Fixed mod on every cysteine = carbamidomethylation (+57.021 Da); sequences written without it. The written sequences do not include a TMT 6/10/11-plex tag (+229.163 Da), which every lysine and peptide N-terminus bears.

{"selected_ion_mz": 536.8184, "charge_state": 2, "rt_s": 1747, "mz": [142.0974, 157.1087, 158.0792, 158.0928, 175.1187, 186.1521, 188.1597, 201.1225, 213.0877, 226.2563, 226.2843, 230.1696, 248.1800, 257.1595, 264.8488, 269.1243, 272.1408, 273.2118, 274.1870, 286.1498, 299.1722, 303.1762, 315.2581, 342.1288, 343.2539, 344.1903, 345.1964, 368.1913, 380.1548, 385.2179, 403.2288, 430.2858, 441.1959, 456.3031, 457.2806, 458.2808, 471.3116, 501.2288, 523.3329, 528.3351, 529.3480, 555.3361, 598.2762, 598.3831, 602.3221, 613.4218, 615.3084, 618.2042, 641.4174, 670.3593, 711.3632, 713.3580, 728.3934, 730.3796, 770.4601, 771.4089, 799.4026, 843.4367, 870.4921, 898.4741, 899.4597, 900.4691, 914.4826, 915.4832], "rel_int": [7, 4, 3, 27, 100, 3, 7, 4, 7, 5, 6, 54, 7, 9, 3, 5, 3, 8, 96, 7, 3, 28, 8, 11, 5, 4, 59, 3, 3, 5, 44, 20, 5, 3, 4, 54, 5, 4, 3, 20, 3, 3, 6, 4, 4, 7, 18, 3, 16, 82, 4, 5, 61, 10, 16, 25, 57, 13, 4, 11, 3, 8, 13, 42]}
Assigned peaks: 157.1087 is y1-H2O, 158.0928 is y1-NH3, 175.1187 is y1, 230.1696 is cleaved tag, 286.1498 is y2-NH3, 299.1722 is internal QGL, 303.1762 is y2, 315.2581 is a1, 343.2539 is b1, 471.3116 is b2, 528.3351 is b3, 602.3221 is y5, 613.4218 is a4, 641.4174 is b4, 713.3580 is y6-NH3, 730.3796 is y6, 770.4601 is b5
Likeliest peptide: IQGLEQR (near certain)
Mods: only the fixed ones
Formula: C43[13C]4H82N13[15N]O14
Calculated monoisotopic mass: 1071.6239 Da
Precursor mass error: -1.6 ppm
Matched intensity: 30%
Backbone bonds with an ion: 6 of 6
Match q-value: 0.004
Neutral mass: 1071.622 Da
Order not fixed by the main ion series: none

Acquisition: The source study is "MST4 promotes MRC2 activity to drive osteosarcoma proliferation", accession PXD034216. Taxonomy: Homo sapiens. Sample details: strain: SaOS-2; material: osteosarcoma cells; tmt mix: MST4 overexpression and empty vector control, three replicates each. The protein sample was treated with trypsin for digestion. Run on Orbitrap Fusion, fragmented with HCD.